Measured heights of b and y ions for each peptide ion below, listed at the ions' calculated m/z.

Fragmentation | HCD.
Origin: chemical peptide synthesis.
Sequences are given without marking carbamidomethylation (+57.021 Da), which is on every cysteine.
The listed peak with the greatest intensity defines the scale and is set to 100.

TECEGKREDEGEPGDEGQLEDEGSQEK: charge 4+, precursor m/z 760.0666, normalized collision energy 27
147.113 4 y(1)
231.098 4 b(2)
276.155 6 y(2)
339.159 1 y(6)++
391.128 1 b(3)
396.672 2 y(7)++
404.214 3 y(3)
461.193 3 y(8)++
474.193 2 b(12)+++
491.246 7 y(4)
517.735 12 y(9)++
520.171 1 b(4)
548.267 29 y(5)
553.233 1 b(9)++
563.893 6 b(15)+++
581.765 2 y(10)++
606.908 7 b(16)+++
610.276 2 y(11)++
617.754 2 b(10)++
625.915 9 b(17)+++
646.265 2 b(11)++
668.601 5 b(18)+++
677.310 19 y(6)
705.287 1 b(6)
706.296 7 b(19)+++
710.786 65 b(12)++
749.310 1 b(20)+++
759.312 3 b(13)++
787.823 10 b(14)++
792.337 61 y(7)
809.347 2 y(15)++
845.336 57 b(15)++
902.379 1 y(17)++
909.858 54 b(16)++
921.370 74 b(25)+++
921.380 74 y(8)
938.369 24 b(17)++
964.385 1 b(26)+++
990.431 1 b(8)
1002.398 100 b(18)++
1034.464 40 y(9)
1058.940 12 b(19)++
1105.458 2 b(9)
1123.461 4 b(20)++
1162.522 1 y(10)
1180.975 3 b(21)++
1219.544 2 y(11)
1234.500 1 b(10)
1245.496 1 b(22)++
1420.564 6 b(12)

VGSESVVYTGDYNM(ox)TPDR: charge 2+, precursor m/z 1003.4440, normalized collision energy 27
175.119 5 y(1)
244.129 2 b(3)
373.172 8 b(4)
387.199 18 y(3)
460.204 13 b(5)
488.246 8 y(4)
559.272 30 b(6)
635.282 5 y(5)
658.341 15 b(7)
674.777 2 y(11)++
749.325 10 y(6)
821.404 6 b(8)
912.388 10 y(7)
922.452 5 b(9)
1027.415 12 y(8)
1084.436 50 y(9)
1185.484 63 y(10)
1348.547 100 y(11)
1447.616 63 y(12)
1546.684 9 y(13)
1633.716 8 y(14)

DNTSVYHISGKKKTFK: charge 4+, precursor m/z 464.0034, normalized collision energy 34
147.113 100 y(1)
230.077 48 b(2)
262.166 2 y(4)++
294.181 15 y(2)
326.213 9 y(5)++
331.125 3 b(3)
346.222 3 y(9)+++
390.261 2 y(6)++
391.908 26 y(10)+++
395.229 17 y(3)
418.771 7 y(7)++
446.263 69 y(11)+++
462.287 50 y(8)++
479.286 38 y(12)+++
508.296 33 y(13)+++
518.829 43 y(9)++
523.324 18 y(4)
541.979 20 y(14)+++
587.359 55 y(10)++
651.419 6 y(5)
668.890 60 y(11)++
718.425 20 y(12)++
761.941 16 y(13)++
836.535 4 y(7)
923.567 13 y(8)
1036.651 5 y(9)

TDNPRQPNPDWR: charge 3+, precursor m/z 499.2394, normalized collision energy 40
175.119 14 y(1)
217.082 15 b(2)
287.143 7 y(4)++
331.125 2 b(3)
344.164 6 y(5)++
356.672 1 b(6)++
361.198 100 y(2)
462.220 1 b(8)++
476.225 4 y(3)
534.770 2 y(8)++
573.278 18 y(4)
583.297 18 y(9)++
584.279 6 b(5)
640.318 10 y(10)++
687.321 2 y(5)
697.832 3 y(11)++
712.337 4 b(6)
784.374 6 y(6)
912.432 2 y(7)
923.433 2 b(8)

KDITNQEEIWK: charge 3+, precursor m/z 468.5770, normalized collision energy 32
147.113 41 y(1)
223.642 1 y(3)++
229.634 3 b(4)++
244.129 22 b(2)
286.656 7 b(5)++
333.192 100 y(2)
350.685 2 b(6)++
357.213 59 b(3)
446.276 36 y(3)
458.261 31 b(4)
572.304 15 b(5)
575.319 48 y(4)
638.314 1 y(10)++
700.362 9 b(6)
704.361 34 y(5)
829.405 3 b(7)
832.420 5 y(6)
946.463 1 y(7)
958.448 4 b(8)
1071.532 2 b(9)

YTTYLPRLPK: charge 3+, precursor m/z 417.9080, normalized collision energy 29
147.113 3 y(1)
244.166 7 y(2)
265.118 32 b(2)
305.705 8 y(5)++
357.250 2 y(3)
362.247 9 y(6)++
366.166 4 b(3)
443.779 10 y(7)++
494.303 17 y(8)++
513.351 3 y(4)
544.827 11 y(9)++
610.404 100 y(5)
723.488 37 y(6)
886.551 25 y(7)
987.599 2 y(8)

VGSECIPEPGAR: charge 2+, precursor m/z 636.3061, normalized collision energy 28
157.097 2 b(2)
175.119 1 y(1)
244.129 2 b(3)
246.156 1 y(2)
303.178 1 y(3)
313.666 1 y(6)++
370.208 1 y(7)++
373.172 4 b(4)
400.230 18 y(4)
450.224 1 y(8)++
514.745 1 y(9)++
533.202 5 b(5)
558.261 1 y(10)++
586.772 1 y(11)++
626.326 100 y(6)
646.286 8 b(6)
739.410 12 y(7)
743.339 1 b(7)
872.382 2 b(8)
899.440 14 y(8)
1028.483 2 y(9)
1097.493 1 b(11)
1115.515 2 y(10)
1172.536 3 y(11)

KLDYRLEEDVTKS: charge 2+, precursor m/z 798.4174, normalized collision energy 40
234.145 45 y(2)
335.193 9 y(3)
357.213 7 b(3)
581.791 25 b(9)++
676.378 16 b(5)
734.370 11 y(12)++
807.373 14 y(7)
918.504 8 b(7)
1047.547 9 b(8)
1162.574 100 b(9)

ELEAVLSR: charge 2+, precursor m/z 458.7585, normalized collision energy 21
175.119 3 y(1)
237.655 3 y(4)++
243.134 18 b(2)
262.151 33 y(2)
337.695 5 y(6)++
372.177 5 b(3)
375.235 100 y(3)
394.237 3 y(7)++
443.214 2 b(4)
474.303 50 y(4)
542.282 3 b(5)
545.341 56 y(5)
674.383 56 y(6)
787.467 1 y(7)

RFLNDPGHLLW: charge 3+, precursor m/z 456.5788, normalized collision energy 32
205.097 39 y(1)
304.177 35 b(2)
318.181 7 y(2)
417.261 36 b(3)
469.236 49 b(8)++
525.778 7 b(9)++
531.304 48 b(4)
646.331 100 b(5)
722.398 12 y(6)
800.405 49 b(7)
937.464 8 b(8)

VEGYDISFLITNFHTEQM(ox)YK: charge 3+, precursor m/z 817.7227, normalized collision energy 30
147.113 9 y(1)
229.118 100 b(2)
286.140 37 b(3)
310.176 7 y(2)
449.203 10 b(4)
457.212 5 y(3)
476.713 2 y(7)++
550.247 7 y(8)++
564.230 9 b(5)
585.270 4 y(4)
607.269 4 y(9)++
657.793 13 y(10)++
677.314 4 b(6)
714.335 18 y(11)++
770.877 14 y(12)++
815.360 12 y(6)
844.411 14 y(13)++
887.927 35 y(14)++
944.469 11 y(15)++
952.419 14 y(7)
1001.983 17 y(16)++
1099.488 7 y(8)
1112.025 24 y(18)++
1176.546 5 y(19)++
1213.531 8 y(9)
1314.578 21 y(10)
1427.662 12 y(11)
1540.746 3 y(12)